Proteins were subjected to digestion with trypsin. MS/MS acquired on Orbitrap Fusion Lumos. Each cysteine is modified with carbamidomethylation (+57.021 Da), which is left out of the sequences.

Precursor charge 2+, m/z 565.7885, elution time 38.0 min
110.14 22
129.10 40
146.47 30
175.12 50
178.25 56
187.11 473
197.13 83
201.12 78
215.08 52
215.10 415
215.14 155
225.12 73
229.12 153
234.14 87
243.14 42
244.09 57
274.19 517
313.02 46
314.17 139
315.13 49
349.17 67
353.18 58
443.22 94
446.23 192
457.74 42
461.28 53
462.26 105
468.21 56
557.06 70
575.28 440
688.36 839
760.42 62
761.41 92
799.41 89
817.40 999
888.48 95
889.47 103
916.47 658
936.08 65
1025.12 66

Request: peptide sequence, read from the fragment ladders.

The precursor at m/z 565.7885, charge 2+, has a neutral mass of 1129.562 Da.

y ladder, starting at 19.018 for water plus a proton, read from the C-terminus:
y1 175.12: +156.10 = R
y2 274.19: +99.07 = V
y4 446.23: +172.04 = a mass that would fit D + G
y5 575.28: +129.05 = E
y6 688.36: +113.08 = L/I
y7 817.40: +129.04 = E
y8 916.47: +99.07 = V
MH+ minus the last y ion: 214.10 = a mass that would fit D + V

b ladder (N-terminus first), start = proton (1.007):
b2 215.10: +214.09 = a mass that would fit D + V
b3 314.17: +99.07 = V
b4 443.22: +129.05 = E

That gives [gap 214.09]VELE[gap 172.04]VR; these steps do not settle the rest. Any L could be I.

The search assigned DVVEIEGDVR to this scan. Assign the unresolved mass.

214.09: DV, 214.095 by calculation
172.04: GD, 172.048 by calculation
Whole peptide: calculated 1129.562 Da, measured 1129.562.

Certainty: very high
Marked peaks:
m/z 817.40: y7
m/z 688.36: y6
m/z 916.47: y8
m/z 274.19: y2
m/z 187.11: a2
m/z 575.28: y5
m/z 215.10: b2
m/z 446.23: y4
m/z 215.14: int. EI-CO
m/z 229.12: int. VE
m/z 314.17: b3
m/z 443.22: b4
m/z 201.12: int. VE-CO
m/z 225.12: int. EI-H2O
m/z 175.12: y1
m/z 243.14: int. EI